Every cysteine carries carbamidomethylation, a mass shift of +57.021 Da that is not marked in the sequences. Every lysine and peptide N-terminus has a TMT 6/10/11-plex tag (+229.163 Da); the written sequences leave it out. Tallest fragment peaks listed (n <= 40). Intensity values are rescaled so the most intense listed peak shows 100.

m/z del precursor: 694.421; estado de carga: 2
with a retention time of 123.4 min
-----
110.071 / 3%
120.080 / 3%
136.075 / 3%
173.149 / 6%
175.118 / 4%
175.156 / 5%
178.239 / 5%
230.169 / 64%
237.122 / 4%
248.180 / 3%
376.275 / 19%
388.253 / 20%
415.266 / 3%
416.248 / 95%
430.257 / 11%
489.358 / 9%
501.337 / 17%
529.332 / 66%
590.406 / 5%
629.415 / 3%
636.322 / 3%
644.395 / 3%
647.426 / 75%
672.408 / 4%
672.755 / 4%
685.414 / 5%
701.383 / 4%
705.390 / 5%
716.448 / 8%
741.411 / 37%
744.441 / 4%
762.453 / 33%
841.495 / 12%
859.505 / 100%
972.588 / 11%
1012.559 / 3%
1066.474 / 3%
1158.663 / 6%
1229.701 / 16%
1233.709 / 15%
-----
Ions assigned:
376.275	y1 +K
489.358	y2 +L
590.406	y3 +T
647.426	y4 +G
762.453	y5 +N[Deamidated]
859.505	y6 +P
430.257	y6(2+)
972.588	y7 +L
416.248	b1 +W
529.332	b2 +L
741.411	b4 +PN[Deamidated]
1012.559	b7 +GTL
629.415	y4-H2O
744.441	y5-H2O
841.495	y6-H2O
388.253	a1
501.337	a2
685.414	prec-H2O(2+)
230.169	intact tag
Sequence: WLPN[Deamidated]GTLK
Probability correct: 0.99
Could also be: none found
Modifications: deamidation on N4 | Monoisotopic mass: 1386.8277 Da | Intensity explained: 84% | Bond coverage: 7 of 7 | Neutral mass: 1386.827 Da

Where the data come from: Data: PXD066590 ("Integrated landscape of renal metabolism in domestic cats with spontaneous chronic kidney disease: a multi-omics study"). Sample from Felis catus. Conditions of this sample: material: kidney cortex. The protease used was trypsin. Data acquired on Orbitrap Fusion Lumos.